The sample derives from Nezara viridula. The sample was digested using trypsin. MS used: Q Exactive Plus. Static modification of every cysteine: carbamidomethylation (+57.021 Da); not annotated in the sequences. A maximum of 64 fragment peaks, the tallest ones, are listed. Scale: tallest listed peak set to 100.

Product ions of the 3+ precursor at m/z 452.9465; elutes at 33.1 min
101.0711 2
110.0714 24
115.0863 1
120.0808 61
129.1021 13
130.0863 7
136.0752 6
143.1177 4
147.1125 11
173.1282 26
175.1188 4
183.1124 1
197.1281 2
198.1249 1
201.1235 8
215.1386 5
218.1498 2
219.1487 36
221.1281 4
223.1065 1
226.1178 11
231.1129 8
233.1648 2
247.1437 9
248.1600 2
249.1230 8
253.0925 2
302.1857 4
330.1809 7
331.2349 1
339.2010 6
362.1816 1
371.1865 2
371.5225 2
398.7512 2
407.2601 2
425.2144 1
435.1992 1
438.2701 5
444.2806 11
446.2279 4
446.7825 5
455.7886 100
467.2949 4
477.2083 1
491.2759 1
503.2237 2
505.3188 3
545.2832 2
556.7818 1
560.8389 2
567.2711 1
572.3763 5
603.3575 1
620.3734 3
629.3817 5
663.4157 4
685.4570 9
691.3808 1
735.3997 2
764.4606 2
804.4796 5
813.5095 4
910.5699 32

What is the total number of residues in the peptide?
The peptide has 12 residues.

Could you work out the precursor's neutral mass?
Neutral mass = 3 × (m/z − 1.00728) = 1355.818 Da.

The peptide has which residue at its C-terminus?
K = lysine.

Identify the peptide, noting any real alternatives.
VFTVPQLKPVTK (confident, 99%)

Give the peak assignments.
101.0711 is imm(Q), 120.0808 is imm(F), 129.1021 is y1-18, 130.0863 is y1-17, 147.1125 is y1, 173.1282 is int TV-28, 183.1124 is int TV-18, 197.1281 is int VP, 198.1249 is int PQ-28, 201.1235 is int TV, 219.1487 is a2, 221.1281 is int FT-28, 226.1178 is int PQ, 231.1129 is int FT-18, 247.1437 is b2, 248.1600 is y2, 249.1230 is int FT, 330.1809 is b3-18, 339.2010 is int PQL, 398.7512 is y7-17^2, 407.2601 is y7^2, 438.2701 is int VPQL, 444.2806 is y4, 446.7825 is y8-18^2, 455.7886 is y8^2, 467.2949 is int PQLK, 505.3188 is y9^2, 572.3763 is y5, 620.3734 is y11-18^2, 629.3817 is y11^2, 663.4157 is int PQLKPV, 685.4570 is y6, 813.5095 is y7, 910.5699 is y8

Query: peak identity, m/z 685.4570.
For m/z 685.4570, the assignment is y6: the last 6 residues (LKPVTK), charge 1+.

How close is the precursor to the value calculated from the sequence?
Calc. m/z 452.9465, error 0.0 ppm.